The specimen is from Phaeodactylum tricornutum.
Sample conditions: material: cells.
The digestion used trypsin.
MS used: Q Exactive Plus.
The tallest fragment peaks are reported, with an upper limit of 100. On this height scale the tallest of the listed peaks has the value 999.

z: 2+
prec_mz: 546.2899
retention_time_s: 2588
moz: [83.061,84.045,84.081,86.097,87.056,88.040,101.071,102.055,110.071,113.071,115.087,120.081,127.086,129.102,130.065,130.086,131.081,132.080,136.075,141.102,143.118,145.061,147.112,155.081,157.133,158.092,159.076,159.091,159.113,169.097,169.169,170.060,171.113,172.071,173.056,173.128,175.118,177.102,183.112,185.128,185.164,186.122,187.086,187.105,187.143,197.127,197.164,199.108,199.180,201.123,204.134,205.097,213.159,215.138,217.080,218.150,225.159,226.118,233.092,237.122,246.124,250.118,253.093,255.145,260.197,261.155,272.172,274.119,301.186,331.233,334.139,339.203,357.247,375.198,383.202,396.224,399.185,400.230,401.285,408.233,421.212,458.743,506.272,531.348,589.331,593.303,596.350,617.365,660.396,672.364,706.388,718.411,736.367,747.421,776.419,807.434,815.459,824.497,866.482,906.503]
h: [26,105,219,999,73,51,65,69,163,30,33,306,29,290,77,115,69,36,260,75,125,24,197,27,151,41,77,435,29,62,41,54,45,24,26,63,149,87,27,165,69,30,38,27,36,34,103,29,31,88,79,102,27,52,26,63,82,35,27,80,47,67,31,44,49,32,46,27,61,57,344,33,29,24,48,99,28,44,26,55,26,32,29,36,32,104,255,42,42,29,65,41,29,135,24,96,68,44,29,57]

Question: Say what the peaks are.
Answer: [(147.11, "y1 +K"), (218.15, "y2 +A"), (331.23, "y3 +L"), (531.35, "y5 +SI"), (660.40, "y6 +E"), (747.42, "y7 +S"), (159.08, "b2 +AS"), (129.10, "y1-18"), (130.09, "y1-17"), (201.12, "y2-17"), (458.74, "y8-17^2+"), (131.08, "a2"), (84.05, "imm. E-18"), (84.08, "imm. K-17"), (86.10, "imm. L/I"), (102.06, "imm. E"), (159.09, "imm. W")]

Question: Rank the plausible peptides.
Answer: ASWSESILAK
Confidence: very strong
Probably mixed in: ALVTLSAYPR (2+, m/z 545.82): y1 175.12, b2 185.13, y2 272.17, y4 506.27, y5 593.30, y6 706.39, y7 807.43, y8 906.50